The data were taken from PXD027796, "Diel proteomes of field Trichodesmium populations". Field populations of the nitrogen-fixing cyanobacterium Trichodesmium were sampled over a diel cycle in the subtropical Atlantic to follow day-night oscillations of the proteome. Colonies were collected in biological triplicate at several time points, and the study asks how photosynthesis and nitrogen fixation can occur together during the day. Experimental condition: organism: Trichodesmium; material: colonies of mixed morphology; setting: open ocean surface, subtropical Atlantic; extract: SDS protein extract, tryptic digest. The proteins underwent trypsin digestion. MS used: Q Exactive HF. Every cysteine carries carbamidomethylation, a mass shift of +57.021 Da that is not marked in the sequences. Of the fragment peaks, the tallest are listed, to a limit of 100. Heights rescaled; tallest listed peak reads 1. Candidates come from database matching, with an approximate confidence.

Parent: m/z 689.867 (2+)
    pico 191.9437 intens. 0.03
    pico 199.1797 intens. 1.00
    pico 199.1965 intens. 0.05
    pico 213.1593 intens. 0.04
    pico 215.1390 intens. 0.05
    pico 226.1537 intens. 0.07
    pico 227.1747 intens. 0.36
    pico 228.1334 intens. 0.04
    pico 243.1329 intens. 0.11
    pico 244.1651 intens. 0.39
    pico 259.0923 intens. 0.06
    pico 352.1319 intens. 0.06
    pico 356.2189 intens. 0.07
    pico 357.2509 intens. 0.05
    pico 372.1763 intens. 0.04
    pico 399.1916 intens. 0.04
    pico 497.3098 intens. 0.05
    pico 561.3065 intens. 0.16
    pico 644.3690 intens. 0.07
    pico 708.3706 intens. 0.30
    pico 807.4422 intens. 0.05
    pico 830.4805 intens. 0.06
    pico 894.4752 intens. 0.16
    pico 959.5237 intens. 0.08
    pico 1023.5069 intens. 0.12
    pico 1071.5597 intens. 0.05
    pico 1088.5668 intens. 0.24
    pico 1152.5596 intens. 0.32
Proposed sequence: IIEEAVFGM[+31.9898]LPK (speculative, 35%); none of these (fair, 65%)
Identified fragments:
| m/z | ion |
|---|---|
| 199.1797 | a2 |
| 215.1390 | internal IE-CO |
| 226.1537 | y2-H2O |
| 227.1747 | b2 |
| 243.1329 | internal IE |
| 244.1651 | y2 |
| 259.0923 | internal EE |
| 356.2189 | b3 |
| 357.2509 | y3 |
| 372.1763 | internal IEE |
| 894.4752 | y8 |
| 1023.5069 | y9 |
| 1152.5596 | y10 |